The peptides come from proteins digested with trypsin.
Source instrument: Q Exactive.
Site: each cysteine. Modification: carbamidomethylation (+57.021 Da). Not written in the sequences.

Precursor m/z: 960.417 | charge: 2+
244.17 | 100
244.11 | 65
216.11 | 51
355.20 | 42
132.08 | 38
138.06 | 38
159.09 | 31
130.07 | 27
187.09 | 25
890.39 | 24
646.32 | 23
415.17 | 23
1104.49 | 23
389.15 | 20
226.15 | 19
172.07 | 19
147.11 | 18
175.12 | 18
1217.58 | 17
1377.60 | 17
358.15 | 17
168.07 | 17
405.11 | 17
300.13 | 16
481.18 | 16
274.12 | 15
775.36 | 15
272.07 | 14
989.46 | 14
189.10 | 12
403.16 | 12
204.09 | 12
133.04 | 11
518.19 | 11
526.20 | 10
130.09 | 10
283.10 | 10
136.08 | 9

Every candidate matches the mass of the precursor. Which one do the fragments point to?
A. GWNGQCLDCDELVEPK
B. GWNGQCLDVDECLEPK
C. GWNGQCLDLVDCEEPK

GWNGQCLDVDECLEPK (B). Matched b and y fragment ions: 9 for A, 12 for B and 9 for C.

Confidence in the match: 0.99
Assigned peaks: 244.17 = y2; 244.11 = b2; 216.11 = a2; 355.20 = y3-H2O; 159.09 = Imm-W; 890.39 = y7; 646.32 = y5; 415.17 = b4; 1104.49 = y9; 389.15 = int. CLD; 226.15 = y2-H2O; 172.07 = int. NG; 147.11 = y1; 1217.58 = y10; 1377.60 = y11; 358.15 = b3; 405.11 = int. DEC; 300.13 = int. NGQ; 274.12 = int. CL; 775.36 = y6; 989.46 = y8; 403.16 = int. ECL; 133.04 = Imm-C(cam); 518.19 = int. DECL; 526.20 = b5-NH3; 130.09 = y1-NH3